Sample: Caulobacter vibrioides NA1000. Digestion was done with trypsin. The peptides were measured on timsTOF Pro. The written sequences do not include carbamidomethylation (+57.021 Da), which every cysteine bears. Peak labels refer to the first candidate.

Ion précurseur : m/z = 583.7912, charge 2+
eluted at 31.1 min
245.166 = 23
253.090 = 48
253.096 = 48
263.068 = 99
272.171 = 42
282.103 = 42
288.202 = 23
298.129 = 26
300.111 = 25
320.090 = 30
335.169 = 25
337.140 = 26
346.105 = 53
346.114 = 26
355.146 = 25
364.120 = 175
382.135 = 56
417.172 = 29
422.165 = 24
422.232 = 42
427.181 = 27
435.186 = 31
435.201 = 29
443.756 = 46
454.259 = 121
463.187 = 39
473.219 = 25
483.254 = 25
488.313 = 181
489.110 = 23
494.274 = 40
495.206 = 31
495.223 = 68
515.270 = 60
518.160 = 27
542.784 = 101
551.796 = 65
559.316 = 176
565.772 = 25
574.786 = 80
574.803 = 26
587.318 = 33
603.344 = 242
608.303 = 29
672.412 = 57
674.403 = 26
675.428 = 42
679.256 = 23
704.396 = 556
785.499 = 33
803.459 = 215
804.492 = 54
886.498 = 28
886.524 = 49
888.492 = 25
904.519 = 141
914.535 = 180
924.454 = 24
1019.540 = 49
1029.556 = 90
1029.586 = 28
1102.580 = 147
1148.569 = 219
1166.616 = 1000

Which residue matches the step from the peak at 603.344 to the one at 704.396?
A residue mass of 101.048, that of threonine (T), matches the observed gap of 101.052.

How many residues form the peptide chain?
It has 10 residues.

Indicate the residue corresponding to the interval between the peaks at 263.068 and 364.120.
Spacing 101.052 -> threonine (T), residue mass 101.048.

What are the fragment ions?
288.20 [y2 +LR], 488.31 [y4 +LS], 603.34 [y5 +D], 704.40 [y6 +T], 803.46 [y7 +V], 904.52 [y8 +T], 1019.54 [y9 +D], 263.07 [b2 +M(+15.99)D], 364.12 [b3 +T], 463.19 [b4 +V], 679.26 [b6 +TD], 886.50 [y8-H2O], 443.76 [y8-H2O++], 346.11 [b3-H2O], 435.19 [a4], 574.79 [prec-H2O++]

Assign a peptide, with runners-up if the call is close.
M(+15.99)DTVTDLSLR - 99%

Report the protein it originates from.
Probable acyl carrier protein CCNA_01221 (CCNA_01221, A0A0H3C7L7), residues 4 to 13.